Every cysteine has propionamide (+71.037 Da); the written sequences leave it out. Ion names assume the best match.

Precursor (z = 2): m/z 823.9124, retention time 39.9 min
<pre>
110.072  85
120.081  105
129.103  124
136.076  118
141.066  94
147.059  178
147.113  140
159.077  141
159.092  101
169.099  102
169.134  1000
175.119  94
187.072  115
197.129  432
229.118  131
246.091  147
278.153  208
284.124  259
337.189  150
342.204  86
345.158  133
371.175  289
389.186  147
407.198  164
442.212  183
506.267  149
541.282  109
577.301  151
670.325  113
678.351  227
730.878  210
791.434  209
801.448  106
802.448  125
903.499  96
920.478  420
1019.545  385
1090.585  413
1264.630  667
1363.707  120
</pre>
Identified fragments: 147.113 y1 +K, 278.153 y2 +M, 407.198 y3 +E, 506.267 y4 +V, 577.301 y5 +A, 678.351 y6 +T, 791.434 y7 +L, 920.478 y8 +E, 1019.545 y9 +V, 1090.585 y10 +A, 1264.630 y11 +C, 1363.707 y12 +V, 730.878 y13 2+ +P, 187.072 b2 +GE, 284.124 b3 +P, 129.103 y1-H2O, 389.186 y3-H2O, 159.077 a2, 169.134 internal PV-CO, 197.129 internal PV, 229.118 internal VE, 246.091 internal CA, 342.204 internal VEL, 345.158 internal VCA, 371.175 internal PVC, 442.212 internal PVCA, 541.282 internal PVCAV, 670.325 internal PVCAVE
Leading candidate: GEPVCAVELTAVEMK
Certainty: almost certain, 99%
Elemental formula: C70H119N17O24S2
Matched intensity: 84%
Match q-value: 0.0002
Precursor neutral mass: 1645.810 Da

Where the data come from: enzyme=trypsin. MS used: Q Exactive.